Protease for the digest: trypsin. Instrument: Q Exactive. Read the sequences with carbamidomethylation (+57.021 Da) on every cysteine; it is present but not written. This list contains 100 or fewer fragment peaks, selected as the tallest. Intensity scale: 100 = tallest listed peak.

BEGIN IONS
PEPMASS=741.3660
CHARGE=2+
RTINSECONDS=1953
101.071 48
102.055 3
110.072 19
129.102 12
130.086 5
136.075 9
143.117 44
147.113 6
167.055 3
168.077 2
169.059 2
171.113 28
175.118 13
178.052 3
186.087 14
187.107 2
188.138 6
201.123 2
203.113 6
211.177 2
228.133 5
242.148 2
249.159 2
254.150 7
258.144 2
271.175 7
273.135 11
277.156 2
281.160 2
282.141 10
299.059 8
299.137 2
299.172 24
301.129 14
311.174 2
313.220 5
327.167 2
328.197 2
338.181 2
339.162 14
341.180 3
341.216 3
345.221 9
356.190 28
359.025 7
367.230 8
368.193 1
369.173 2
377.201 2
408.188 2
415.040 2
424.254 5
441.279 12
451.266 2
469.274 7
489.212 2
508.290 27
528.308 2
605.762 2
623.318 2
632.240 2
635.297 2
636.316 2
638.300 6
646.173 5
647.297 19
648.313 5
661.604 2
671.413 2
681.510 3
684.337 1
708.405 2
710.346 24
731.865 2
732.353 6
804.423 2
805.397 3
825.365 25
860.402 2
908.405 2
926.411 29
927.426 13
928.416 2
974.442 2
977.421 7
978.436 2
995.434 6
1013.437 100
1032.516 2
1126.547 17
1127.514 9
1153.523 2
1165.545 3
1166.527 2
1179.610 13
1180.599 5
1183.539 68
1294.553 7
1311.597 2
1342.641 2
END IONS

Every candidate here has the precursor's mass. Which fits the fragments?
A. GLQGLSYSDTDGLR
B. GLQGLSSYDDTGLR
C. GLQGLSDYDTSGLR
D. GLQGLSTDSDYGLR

The answer is D. Matched b and y ion counts: 11 for A, 11 for B, 11 for C and 16 for D.

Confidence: 99%
Peak labels: immonium Q at 101.071 | immonium Y at 136.075 | a(2) at 143.117 | b(2) at 171.113 | y(1) at 175.118 | internal-QG at 186.087 | internal-LS at 201.123 | internal-LQ at 242.148 | internal-GLS at 258.144 | a(3) at 271.175 | b(3)-H2O at 281.160 | b(3)-NH3 at 282.141 | b(3) at 299.172 | y(3)-NH3 at 328.197 | b(4)-H2O at 338.181 | b(4)-NH3 at 339.162 | y(3) at 345.221 | b(4) at 356.190 | a(5) at 441.279 | b(5)-H2O at 451.266 | b(5) at 469.274 | y(4) at 508.290 | y(5) at 623.318 | y(12)-H2O^2 at 647.297 | y(6) at 710.346 | p-H2O^2 at 732.353 | y(7) at 825.365 | y(8)-H2O at 908.405 | y(8) at 926.411 | b(10) at 974.442 | y(9)-H2O at 995.434 | y(9) at 1013.437 | y(10) at 1126.547 | y(11)-H2O at 1165.545 | y(11)-NH3 at 1166.527 | y(11) at 1183.539 | y(12) at 1311.597